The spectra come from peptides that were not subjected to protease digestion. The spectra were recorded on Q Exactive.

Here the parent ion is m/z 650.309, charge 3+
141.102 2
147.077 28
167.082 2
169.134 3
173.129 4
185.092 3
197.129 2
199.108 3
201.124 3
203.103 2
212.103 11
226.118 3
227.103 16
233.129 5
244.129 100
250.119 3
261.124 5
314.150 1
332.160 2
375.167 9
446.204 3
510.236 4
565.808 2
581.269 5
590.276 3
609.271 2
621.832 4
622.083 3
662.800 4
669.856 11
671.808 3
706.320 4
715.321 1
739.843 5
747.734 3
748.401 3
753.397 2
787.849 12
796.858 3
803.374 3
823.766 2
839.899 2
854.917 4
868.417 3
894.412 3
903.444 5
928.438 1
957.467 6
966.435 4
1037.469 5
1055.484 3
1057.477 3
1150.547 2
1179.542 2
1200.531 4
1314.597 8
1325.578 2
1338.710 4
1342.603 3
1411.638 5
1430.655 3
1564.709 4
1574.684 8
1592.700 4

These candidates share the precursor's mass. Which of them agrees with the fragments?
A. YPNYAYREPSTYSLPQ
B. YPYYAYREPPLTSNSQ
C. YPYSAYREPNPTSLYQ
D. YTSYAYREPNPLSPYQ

Answer: A
Matching the b and y ions to the spectrum gives 11 for A, 2 for B, 2 for C and 3 for D.

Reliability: 0.99
Interpreted peaks: 147.08 (y1), 244.13 (y2), 261.12 (b2), 375.17 (b3), 609.27 (b5), 928.44 (b7), 1057.48 (b8), 1342.60 (b11), 671.81 (b11^2), 1592.70 (b13), 796.86 (b13^2), 226.12 (y2-H2O), 227.10 (y2-NH3), 590.28 (y5-NH3), 1325.58 (b11-NH3), 662.80 (b11-H2O^2), 1574.68 (b13-H2O), 787.85 (b13-H2O^2), 233.13 (a2), 581.27 (a5), 1564.71 (a13), 167.08 (internal PS-H2O), 173.13 (internal SL-CO), 185.09 (internal PS), 201.12 (internal SL), 212.10 (internal PN), 446.20 (internal PNYA)